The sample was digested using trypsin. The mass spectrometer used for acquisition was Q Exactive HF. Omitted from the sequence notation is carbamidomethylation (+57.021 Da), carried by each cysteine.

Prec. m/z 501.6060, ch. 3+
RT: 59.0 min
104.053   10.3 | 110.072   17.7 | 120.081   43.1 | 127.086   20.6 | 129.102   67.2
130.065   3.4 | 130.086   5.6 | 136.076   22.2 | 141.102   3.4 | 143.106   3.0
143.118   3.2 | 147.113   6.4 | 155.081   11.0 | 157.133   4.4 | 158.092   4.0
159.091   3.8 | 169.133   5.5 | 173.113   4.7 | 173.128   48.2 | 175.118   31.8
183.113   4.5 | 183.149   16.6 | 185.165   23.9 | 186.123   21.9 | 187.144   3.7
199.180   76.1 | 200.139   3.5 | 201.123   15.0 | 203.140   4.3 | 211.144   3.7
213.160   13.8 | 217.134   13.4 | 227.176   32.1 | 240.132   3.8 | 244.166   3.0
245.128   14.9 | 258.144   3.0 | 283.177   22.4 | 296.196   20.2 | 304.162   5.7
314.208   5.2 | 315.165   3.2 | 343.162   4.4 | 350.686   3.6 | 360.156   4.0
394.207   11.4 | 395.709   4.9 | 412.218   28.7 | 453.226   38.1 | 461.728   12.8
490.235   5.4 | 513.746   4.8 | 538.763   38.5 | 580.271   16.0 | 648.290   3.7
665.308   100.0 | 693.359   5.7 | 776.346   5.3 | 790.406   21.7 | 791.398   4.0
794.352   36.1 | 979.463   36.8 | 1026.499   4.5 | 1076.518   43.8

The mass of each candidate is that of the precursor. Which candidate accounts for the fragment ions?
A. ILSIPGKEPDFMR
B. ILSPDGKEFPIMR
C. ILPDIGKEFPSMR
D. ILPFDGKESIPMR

ILSIPGKEPDFMR, candidate A. The matched b and y ions number 11 for A, 3 for B, 3 for C and 2 for D.

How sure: 99%
Explained peaks:
104.053,imm. M
120.081,imm. F
127.086,PG-CO internal
155.081,PG internal
158.092,y1-NH3
173.128,LS-CO internal
175.118,y1
183.113,LS-H2O internal
183.149,IP-CO internal
186.123,GK internal
199.180,a2
201.123,LS internal
211.144,IP internal
227.176,b2
240.132,KE-H2O internal
258.144,KE internal
283.177,PGK internal
296.196,b3-H2O
314.208,b3
315.165,GKE internal
360.156,PDF internal
412.218,PGKE internal
453.226,y3
461.728,y7(2+)
490.235,y8(2+)
538.763,y9(2+)
648.290,y5-NH3
665.308,y5
776.346,y6-H2O
794.352,y6
979.463,y8
1076.518,y9